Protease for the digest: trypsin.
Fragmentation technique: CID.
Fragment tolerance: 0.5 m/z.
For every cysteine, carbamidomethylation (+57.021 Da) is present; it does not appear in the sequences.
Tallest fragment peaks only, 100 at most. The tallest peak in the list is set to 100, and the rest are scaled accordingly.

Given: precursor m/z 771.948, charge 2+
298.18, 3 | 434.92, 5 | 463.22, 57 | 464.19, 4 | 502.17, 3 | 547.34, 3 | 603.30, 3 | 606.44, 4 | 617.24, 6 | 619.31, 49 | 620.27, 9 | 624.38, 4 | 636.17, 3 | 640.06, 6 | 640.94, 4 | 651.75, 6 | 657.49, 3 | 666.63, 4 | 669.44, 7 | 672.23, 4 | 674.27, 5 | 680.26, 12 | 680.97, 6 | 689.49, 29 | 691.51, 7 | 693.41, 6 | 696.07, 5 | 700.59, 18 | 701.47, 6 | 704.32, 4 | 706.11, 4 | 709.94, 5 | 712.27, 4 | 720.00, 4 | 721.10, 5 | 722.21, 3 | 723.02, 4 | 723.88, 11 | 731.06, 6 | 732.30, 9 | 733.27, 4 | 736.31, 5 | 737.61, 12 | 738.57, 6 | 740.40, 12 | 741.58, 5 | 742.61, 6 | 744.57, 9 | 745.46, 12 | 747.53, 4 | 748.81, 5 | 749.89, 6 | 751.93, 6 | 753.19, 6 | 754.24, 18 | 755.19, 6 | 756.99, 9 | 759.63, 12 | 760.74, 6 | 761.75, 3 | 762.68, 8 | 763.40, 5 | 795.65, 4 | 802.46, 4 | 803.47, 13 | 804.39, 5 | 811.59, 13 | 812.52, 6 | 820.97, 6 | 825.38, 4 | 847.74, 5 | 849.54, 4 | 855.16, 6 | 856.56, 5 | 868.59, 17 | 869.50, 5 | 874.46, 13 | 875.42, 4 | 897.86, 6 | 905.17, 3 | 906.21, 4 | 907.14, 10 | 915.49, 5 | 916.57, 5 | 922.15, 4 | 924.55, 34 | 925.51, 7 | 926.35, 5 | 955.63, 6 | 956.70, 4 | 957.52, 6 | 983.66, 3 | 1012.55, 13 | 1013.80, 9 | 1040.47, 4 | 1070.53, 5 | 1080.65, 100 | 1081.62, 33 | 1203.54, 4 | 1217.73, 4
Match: LLVDDIAALRPTVF (firm)
PTMs: none; Intensity explained: 46%; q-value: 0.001; Cleavage: one end was not made by the enzyme; Residues whose order the peaks leave open: L1-V3, D4-I6, P11-V13
Matched peaks:
a3: 298.18
y4: 463.22
y4 isotope: 464.19
y5: 619.31
y5 isotope: 620.27
b6: 669.44
b13++: 689.49
y6: 732.30
y6 isotope: 733.27
b7: 740.40
b7 isotope: 741.58
y7: 803.47
y7 isotope: 804.39
y8-H2O: 856.56
y8: 874.46
y8 isotope: 875.42
b9: 924.55
b9 isotope: 925.51
b10: 1080.65
b10 isotope: 1081.62
y11: 1217.73